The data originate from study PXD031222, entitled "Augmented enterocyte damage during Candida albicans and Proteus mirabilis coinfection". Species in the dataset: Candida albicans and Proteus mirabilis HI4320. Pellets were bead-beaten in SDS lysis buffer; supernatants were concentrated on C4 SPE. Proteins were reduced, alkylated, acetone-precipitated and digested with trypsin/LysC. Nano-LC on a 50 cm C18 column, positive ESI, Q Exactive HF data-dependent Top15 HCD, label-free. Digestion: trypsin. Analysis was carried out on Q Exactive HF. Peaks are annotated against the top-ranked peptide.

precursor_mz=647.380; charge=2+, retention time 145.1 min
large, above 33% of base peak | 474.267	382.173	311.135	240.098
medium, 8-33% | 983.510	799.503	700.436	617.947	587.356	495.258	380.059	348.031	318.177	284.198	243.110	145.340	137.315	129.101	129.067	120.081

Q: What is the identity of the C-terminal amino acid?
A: K (lysine).

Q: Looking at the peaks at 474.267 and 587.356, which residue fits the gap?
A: The residue mass of leucine or isoleucine (L/I) is 113.084, which matches the gap of 113.089.

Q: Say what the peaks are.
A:
y4+	318.177
y6+ +GV	474.267
y7+ +I	587.356
y8+ +I	700.436
y9+ +V	799.503
b2+ +[Gln->pyro-Glu]-QQ	240.098
b3+ +A	311.135
b4+ +A	382.173
b5+ +L	495.258
y1-H2O+	129.101
ALV internal	284.198

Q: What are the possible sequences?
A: [Gln->pyro-Glu]-QQAALVIIGVGGGK
Estimated confidence: 99%

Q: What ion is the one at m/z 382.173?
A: That peak, m/z 382.173, is b4+: the first 4 residues (QQAA), charge 1+.